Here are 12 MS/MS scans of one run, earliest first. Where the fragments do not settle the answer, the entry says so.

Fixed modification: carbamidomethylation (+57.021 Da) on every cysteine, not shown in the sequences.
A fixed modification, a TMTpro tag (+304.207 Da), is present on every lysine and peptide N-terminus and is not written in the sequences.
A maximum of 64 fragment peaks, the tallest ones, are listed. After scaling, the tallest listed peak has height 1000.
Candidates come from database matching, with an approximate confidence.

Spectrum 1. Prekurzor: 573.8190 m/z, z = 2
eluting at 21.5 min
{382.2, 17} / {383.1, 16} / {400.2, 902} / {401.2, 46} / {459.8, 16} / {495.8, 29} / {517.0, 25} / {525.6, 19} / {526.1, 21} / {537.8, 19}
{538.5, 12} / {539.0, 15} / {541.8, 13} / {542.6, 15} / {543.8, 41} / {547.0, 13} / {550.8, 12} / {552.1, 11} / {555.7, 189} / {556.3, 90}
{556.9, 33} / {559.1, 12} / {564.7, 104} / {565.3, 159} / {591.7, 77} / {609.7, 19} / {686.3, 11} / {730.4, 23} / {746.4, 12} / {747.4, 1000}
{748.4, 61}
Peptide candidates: {"RGGGDPAGR": 0.40, "something else": 0.60}
Peak annotations: {"y4": 400.2, "b5": 747.4, "b5-NH3": 730.4, "precursor-H2O^2": 564.7, "y4 M+1": 401.2, "b5 M+1": 748.4}

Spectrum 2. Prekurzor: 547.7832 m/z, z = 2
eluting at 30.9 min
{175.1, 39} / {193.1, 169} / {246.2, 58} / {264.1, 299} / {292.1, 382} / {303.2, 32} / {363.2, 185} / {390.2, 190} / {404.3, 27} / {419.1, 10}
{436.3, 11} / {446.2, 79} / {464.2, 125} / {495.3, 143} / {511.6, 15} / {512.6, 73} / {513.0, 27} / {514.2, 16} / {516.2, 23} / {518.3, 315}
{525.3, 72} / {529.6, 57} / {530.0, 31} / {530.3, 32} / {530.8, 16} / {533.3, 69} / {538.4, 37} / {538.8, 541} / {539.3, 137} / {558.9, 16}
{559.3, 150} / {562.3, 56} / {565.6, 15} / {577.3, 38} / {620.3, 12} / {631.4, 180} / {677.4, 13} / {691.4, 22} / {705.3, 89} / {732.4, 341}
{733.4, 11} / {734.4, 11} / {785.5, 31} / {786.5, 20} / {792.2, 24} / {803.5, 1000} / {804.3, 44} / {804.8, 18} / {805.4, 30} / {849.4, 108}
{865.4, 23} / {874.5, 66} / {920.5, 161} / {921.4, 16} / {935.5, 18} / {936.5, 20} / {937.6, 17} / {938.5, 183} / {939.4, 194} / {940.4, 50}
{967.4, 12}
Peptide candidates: {"CPEASAR": 0.30, "something else": 0.70}
Peak annotations: {"y1 +R": 175.1, "y2 +A": 246.2, "y4 +AS": 404.3, "y5 +E": 533.3, "b2 +CP": 562.3, "b3 +E": 691.4, "b5 +AS": 849.4, "b6 +A": 920.5, "y5-NH3": 516.2, "precursor-H2O^2": 538.8, "b6 M+1": 921.4}

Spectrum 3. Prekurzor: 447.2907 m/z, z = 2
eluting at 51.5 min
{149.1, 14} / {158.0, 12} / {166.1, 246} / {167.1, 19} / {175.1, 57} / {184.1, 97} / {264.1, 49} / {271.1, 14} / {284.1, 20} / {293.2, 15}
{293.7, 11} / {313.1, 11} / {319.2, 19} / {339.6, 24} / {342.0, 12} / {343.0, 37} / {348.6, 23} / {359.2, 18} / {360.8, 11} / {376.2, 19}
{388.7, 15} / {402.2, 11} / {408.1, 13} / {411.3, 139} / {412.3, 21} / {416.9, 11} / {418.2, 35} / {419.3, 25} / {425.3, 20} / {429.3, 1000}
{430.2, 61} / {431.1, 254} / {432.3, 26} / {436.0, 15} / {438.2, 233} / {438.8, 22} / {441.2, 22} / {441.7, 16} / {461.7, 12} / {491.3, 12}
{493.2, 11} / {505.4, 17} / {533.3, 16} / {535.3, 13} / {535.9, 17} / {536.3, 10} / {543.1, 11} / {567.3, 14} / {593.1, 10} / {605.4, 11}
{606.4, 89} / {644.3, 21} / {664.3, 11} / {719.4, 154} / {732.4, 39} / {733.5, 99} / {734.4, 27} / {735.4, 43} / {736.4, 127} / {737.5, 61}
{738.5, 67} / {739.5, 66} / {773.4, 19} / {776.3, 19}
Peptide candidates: no confident match

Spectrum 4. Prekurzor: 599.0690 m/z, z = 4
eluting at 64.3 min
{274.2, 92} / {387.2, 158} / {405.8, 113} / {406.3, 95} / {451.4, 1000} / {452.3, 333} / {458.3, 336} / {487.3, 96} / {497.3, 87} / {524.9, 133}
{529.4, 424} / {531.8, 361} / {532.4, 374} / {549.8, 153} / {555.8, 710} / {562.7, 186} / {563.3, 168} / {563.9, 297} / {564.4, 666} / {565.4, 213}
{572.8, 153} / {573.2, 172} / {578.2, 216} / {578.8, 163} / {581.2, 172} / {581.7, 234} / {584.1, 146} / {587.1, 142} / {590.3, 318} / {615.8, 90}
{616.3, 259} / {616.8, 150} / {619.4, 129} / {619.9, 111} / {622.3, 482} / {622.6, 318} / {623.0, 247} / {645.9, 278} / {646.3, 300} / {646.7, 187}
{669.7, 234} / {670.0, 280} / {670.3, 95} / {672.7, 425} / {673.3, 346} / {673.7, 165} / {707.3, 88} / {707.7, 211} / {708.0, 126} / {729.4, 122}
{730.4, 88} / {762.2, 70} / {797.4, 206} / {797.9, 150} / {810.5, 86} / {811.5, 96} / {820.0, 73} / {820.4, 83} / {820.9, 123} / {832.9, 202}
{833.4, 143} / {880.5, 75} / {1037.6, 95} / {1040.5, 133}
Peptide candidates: {"YLGHHPPTEADAAEAAALVR": 0.55, "something else": 0.45}
Peak annotations: {"y2 +VR": 274.2, "y3 +L": 387.2, "y4 +A": 458.3, "y5 +A": 529.4, "y7 +EA": 729.4, "b2 +YL": 581.2, "b11^2": 762.2, "b12^2 +A": 797.4, "b12^3": 532.4, "b13^2 +A": 832.9, "b13^3": 555.8, "b15^3 +EA": 622.6}

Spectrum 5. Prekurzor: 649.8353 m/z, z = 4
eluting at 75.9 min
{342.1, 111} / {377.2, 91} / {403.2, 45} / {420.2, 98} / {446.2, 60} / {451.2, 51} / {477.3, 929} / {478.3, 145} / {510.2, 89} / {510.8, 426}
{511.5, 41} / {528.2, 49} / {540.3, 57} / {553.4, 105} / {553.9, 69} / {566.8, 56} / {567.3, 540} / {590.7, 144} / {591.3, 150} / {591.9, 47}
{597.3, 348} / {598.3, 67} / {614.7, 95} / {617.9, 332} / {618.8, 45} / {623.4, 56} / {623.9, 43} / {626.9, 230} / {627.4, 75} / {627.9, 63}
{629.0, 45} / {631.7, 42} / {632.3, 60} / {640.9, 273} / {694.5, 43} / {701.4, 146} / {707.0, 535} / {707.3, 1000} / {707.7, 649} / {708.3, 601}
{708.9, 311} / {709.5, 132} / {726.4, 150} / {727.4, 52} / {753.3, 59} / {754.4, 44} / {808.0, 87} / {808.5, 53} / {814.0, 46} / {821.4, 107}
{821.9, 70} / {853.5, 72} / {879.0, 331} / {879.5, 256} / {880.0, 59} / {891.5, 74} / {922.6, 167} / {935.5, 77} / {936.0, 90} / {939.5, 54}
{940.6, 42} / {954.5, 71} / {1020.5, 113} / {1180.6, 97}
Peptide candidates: {"GDLRPVYFYPEDLEGHVER with an M+1 precursor": 0.90}
PTMs: only the fixed ones | Theoretical neutral mass: 2594.3090 Da
Peak annotations: {"y3 +VER": 403.2, "y4 +H": 540.3, "y5 +G": 597.3, "y6 +E": 726.4, "y7^2 +L": 420.2, "y8 +D": 954.5, "y10 +PE": 1180.6, "y10^2": 590.7, "y17^3": 707.3, "b2 +GD": 477.3, "b7^2": 553.4, "b8^2 +F": 626.9, "b12^2": 879.0, "b13^2 +L": 935.5, "b18^3": 808.0, "b11^2 or y7-H2O": 821.4, "b2 M+1": 478.3, "y5 M+1": 598.3, "y6 M+1": 727.4}

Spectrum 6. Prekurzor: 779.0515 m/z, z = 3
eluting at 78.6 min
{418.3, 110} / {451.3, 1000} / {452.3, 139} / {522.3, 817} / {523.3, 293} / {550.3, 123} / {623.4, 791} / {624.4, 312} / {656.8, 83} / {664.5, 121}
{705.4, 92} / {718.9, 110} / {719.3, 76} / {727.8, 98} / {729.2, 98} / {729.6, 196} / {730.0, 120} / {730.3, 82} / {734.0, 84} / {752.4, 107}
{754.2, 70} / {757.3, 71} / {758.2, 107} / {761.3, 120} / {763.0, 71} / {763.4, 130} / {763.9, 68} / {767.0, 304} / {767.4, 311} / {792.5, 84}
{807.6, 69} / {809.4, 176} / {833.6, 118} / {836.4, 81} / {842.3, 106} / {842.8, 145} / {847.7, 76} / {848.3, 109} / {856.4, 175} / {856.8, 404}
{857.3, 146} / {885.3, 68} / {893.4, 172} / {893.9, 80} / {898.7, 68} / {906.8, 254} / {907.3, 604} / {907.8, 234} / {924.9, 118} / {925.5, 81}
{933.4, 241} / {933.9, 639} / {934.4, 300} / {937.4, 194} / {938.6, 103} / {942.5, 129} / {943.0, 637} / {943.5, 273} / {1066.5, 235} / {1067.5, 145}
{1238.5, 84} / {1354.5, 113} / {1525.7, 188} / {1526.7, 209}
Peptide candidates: {"M(+15.99)IDESRALREYEESMR": 0.45, "something else": 0.55}
Peak annotations: {"y4": 522.3, "y7 +EYE": 943.5, "y8^2 +R": 550.3, "y12": 1526.7, "y15^2 +IDE": 942.5, "b4": 809.4, "b10^2": 761.3, "b11^2 +Y": 842.8, "b12^2 +E": 907.3, "y7-H2O": 925.5, "b12-H2O^2": 898.7, "y4 M+1": 523.3}

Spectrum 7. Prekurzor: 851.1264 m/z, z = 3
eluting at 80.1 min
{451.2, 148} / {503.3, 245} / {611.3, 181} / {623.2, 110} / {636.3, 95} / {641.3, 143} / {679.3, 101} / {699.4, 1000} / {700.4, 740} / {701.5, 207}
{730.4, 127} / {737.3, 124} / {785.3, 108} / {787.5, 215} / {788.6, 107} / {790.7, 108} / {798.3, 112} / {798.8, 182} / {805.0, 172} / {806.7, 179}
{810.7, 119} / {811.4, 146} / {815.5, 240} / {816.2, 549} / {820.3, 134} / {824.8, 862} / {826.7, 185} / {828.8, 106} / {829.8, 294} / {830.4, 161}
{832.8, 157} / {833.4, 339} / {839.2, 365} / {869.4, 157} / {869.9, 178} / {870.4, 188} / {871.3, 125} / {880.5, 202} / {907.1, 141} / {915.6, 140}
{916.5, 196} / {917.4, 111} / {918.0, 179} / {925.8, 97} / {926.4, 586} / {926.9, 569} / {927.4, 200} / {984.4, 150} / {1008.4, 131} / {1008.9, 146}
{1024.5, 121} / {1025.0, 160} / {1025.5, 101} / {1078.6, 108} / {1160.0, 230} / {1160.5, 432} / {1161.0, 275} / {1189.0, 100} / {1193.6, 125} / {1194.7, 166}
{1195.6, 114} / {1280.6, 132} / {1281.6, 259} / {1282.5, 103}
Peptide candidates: not identified

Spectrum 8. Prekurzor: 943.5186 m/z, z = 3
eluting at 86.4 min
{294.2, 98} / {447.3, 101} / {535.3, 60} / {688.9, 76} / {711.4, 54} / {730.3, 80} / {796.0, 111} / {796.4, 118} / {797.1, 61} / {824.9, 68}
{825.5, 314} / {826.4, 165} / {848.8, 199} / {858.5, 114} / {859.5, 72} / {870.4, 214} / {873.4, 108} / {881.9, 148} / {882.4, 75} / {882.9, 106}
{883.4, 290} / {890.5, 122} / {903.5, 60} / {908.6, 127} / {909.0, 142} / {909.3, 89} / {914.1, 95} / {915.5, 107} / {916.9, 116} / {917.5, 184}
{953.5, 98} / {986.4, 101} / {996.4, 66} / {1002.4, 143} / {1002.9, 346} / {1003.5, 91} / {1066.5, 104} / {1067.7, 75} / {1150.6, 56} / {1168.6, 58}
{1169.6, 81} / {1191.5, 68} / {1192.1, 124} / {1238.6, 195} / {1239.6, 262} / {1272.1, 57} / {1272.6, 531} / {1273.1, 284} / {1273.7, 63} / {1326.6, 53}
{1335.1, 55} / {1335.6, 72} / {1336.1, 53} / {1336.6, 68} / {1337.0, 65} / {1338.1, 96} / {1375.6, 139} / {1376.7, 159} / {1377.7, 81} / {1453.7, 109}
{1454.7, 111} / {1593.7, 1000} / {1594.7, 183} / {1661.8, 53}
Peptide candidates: {"AAPWQGPGVWVHGDLQPGNVLVAR": 0.98}
PTMs: only the fixed ones | Theoretical neutral mass: 2827.5207 Da | Error: +4.7 ppm
Peak annotations: {"y8": 825.5, "y9 +Q": 953.5, "y10 +L": 1066.5, "y12 +GD": 1238.6, "y13 +H": 1375.6, "y13^2": 688.9, "y17^2": 909.0, "y19^2 +GP": 986.4, "y22^2 +PWQ": 1192.1, "b2 +AA": 447.3, "b4 +PW": 730.3, "b5 +Q": 858.5, "b6 +G": 915.5, "b8^2 +PG": 535.3, "b9 +V": 1168.6, "b11 +WV": 1453.7, "b12^2 +H": 796.4, "b13^2 +G": 824.9, "b14^2 +D": 881.9, "b16^2 +LQ": 1002.9, "y7-NH3": 711.4, "b9-H2O": 1150.6, "a10": 1326.6, "b14-NH3^2 or b14-H2O^2": 873.4, "y8 M+1": 826.4, "b5 M+1": 859.5, "y10 M+1": 1067.7, "b11 M+1": 1454.7}

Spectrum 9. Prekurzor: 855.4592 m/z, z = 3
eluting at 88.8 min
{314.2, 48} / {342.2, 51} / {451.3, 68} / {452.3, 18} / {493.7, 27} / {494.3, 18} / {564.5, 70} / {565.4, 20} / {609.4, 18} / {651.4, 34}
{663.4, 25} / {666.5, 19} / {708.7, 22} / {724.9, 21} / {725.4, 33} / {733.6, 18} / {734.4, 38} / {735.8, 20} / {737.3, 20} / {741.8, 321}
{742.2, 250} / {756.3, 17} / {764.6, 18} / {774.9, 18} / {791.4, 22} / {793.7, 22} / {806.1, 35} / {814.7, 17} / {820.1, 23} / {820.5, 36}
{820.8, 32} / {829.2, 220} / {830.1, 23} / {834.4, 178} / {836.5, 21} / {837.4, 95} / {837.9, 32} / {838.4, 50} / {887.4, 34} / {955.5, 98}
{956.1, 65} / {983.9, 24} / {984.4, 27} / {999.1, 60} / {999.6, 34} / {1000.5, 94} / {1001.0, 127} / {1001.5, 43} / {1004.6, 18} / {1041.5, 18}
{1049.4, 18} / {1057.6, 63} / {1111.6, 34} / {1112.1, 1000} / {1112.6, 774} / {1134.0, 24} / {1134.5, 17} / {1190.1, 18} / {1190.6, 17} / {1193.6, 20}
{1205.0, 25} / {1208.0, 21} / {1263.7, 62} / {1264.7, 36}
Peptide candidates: not identified

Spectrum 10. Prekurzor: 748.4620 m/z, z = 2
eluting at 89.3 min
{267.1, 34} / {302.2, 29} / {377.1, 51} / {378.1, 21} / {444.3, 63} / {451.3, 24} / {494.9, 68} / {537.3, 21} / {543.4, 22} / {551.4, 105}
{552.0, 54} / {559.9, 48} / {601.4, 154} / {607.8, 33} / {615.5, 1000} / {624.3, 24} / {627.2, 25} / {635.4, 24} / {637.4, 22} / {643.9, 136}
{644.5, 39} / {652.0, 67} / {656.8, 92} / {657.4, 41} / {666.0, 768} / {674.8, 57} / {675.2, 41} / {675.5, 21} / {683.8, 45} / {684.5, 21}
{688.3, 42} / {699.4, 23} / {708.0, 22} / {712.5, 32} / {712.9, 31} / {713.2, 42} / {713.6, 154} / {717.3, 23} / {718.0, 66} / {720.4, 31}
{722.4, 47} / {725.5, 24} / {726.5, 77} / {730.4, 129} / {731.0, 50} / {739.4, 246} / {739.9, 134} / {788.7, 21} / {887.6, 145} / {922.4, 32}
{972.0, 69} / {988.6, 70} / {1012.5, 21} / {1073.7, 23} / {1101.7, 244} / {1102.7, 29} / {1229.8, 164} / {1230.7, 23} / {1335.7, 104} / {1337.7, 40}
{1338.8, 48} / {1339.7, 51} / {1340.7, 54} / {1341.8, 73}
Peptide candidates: {"RITLVTLQTF": 0.95}
PTMs: only the fixed ones | Theoretical neutral mass: 1494.9095 Da | Error: -0.0 ppm
Peak annotations: {"y2 +TF": 267.1, "y8": 922.4, "b3 +RIT": 675.5, "b4 +L": 788.7, "b5 +V": 887.6, "b6 +T": 988.6, "b7 +L": 1101.7, "b7^2": 551.4, "b8 +Q": 1229.8, "b8^2": 615.5, "b9^2 +T": 666.0, "b3-H2O": 657.4, "precursor-H2O^2": 739.4, "b7 M+1": 1102.7, "b8 M+1": 1230.7}

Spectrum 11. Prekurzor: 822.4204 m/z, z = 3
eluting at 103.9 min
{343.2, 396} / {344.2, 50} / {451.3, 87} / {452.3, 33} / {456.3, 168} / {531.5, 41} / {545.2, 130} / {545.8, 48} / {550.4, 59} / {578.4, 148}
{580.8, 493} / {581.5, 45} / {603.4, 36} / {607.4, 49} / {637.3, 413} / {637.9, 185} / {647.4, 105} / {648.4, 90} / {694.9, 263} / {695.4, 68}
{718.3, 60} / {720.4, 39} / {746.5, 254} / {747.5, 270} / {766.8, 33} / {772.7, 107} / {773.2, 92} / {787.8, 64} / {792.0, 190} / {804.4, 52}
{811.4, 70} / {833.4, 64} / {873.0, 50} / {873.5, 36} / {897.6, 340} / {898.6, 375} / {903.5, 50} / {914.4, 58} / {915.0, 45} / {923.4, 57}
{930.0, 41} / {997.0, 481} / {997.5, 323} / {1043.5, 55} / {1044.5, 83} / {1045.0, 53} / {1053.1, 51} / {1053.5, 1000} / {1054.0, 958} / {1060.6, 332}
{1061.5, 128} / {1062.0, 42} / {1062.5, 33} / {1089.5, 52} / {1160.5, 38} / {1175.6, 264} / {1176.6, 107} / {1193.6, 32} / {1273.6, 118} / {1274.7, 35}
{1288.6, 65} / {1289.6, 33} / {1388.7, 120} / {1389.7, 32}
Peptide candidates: unknown

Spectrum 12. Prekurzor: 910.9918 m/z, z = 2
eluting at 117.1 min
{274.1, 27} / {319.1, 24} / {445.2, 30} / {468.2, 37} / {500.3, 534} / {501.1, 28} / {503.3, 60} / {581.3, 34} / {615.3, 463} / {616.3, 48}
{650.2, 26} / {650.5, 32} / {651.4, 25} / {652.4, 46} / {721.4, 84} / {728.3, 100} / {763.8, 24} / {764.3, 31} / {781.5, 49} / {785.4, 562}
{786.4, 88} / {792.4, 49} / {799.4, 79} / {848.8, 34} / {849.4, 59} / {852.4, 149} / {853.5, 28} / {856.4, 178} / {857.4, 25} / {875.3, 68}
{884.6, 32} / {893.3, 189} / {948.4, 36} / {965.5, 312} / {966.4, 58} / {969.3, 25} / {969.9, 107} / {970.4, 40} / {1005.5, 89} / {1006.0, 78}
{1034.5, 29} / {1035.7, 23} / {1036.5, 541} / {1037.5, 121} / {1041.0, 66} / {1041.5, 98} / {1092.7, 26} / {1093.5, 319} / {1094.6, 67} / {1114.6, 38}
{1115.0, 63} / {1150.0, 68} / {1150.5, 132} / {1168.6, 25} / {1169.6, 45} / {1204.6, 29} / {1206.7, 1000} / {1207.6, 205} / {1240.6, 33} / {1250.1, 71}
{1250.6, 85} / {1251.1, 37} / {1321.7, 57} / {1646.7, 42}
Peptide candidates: not identified

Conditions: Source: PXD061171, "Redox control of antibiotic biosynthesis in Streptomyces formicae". Sample species: Streptomyces formicae. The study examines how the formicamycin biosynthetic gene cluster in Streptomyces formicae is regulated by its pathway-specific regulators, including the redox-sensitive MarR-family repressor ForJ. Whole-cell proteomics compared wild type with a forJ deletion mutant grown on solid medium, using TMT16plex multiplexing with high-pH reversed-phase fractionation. The sample: material: whole-cell biomass; medium: SFM agar; time: 5 days growth. The digesting enzyme was trypsin. Acquisition: CID on Orbitrap Eclipse. Low-resolution MS/MS; allow 0.5 m/z on fragment masses.